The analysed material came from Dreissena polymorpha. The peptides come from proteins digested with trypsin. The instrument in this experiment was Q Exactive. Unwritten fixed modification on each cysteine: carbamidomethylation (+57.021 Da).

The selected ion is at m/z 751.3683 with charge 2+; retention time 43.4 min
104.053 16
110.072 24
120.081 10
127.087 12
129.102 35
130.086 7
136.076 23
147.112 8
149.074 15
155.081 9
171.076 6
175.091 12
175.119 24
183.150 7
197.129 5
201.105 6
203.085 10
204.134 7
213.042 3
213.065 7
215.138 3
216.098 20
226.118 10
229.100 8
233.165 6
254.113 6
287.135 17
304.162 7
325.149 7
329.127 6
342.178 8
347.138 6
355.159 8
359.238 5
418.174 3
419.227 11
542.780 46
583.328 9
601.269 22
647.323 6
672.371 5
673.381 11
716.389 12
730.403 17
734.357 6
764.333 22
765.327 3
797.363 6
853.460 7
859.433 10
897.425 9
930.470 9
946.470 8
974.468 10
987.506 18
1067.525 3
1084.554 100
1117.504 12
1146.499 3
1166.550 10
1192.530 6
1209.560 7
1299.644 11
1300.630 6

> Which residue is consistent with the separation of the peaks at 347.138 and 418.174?
The separation is 71.036, consistent with alanine (A) at residue mass 71.037.

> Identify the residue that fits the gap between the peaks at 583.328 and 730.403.
The gap comes to 147.075. The residue that fits is phenylalanine (F), residue mass 147.068.

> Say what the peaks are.
175.119: y1 +R, 359.238: y3 +AL, 583.328: y5 +SH, 730.403: y6 +F, 859.433: y7 +E, 930.470: y8 +A, 987.506: y9 +G, 1084.554: y10 +P, 542.780: y10^2+, 1299.644: y13 +SGA, 203.085: b2 +AM, 347.138: b4 +SG, 418.174: b5 +A, 1067.525: y10-NH3, 329.127: b4-H2O, 175.091: a2, 127.087: internal-PG-CO, 155.081: internal-PG, 216.098: internal-SGA, 226.118: internal-GAP, 355.159: internal-PGAE, 104.053: imm. M, 110.072: imm. H, 120.081: imm. F

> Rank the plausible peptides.
AMSGAPGAEFSHALR [99%]

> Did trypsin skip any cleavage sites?
Missed cleavages: none.

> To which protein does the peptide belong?
Elongation factor 1-beta (DPMN_161262, A0A9D4ERV9), residues 40 to 54.

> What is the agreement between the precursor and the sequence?
That is an error of +5.1 ppm, since the calculated m/z is 751.3644.

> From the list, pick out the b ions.
b2, b4 and b5.